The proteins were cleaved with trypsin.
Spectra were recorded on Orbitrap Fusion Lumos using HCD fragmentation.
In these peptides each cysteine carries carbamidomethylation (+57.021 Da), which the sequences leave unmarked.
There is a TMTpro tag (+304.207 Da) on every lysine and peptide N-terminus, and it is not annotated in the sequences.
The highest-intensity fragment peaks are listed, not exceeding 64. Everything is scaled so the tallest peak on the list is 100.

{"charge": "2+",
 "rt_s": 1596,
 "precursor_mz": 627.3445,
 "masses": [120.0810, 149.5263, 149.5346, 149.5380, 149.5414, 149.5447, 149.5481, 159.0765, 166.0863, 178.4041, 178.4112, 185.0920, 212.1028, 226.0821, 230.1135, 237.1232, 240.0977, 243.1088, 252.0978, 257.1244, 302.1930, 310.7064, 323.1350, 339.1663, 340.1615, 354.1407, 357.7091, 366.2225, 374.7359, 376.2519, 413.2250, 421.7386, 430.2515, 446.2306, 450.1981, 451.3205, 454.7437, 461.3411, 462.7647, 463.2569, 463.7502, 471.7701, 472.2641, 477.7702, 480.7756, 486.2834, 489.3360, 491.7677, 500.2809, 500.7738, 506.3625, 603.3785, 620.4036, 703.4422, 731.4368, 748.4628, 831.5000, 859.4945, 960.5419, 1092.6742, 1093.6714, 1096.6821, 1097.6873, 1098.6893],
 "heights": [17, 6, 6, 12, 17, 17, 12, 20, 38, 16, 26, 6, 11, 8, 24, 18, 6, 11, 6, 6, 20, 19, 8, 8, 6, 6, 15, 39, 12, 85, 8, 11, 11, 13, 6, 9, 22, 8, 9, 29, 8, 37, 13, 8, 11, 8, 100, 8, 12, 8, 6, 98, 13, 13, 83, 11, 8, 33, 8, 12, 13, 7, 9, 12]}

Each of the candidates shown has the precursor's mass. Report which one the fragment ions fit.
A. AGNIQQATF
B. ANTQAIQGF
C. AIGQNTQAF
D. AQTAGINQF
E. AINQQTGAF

E, namely AINQQTGAF. Matched b and y fragment ions: 2 for A, 2 for B, 4 for C, 3 for D and 8 for E.

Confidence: 99%
Fragment ions:
- imm(F), 120.0810
- int. TG, 159.0765
- y1+, 166.0863
- int. QT-H2O, 212.1028
- int. QT, 230.1135
- y2+, 237.1232
- int. NQ, 243.1088
- int. QQ, 257.1244
- b1+, 376.2519
- a2+, 461.3411
- b2+, 489.3360
- b3+, 603.3785
- a4+, 703.4422
- b4+, 731.4368
- a5+, 831.5000
- b5+, 859.4945
- b6+, 960.5419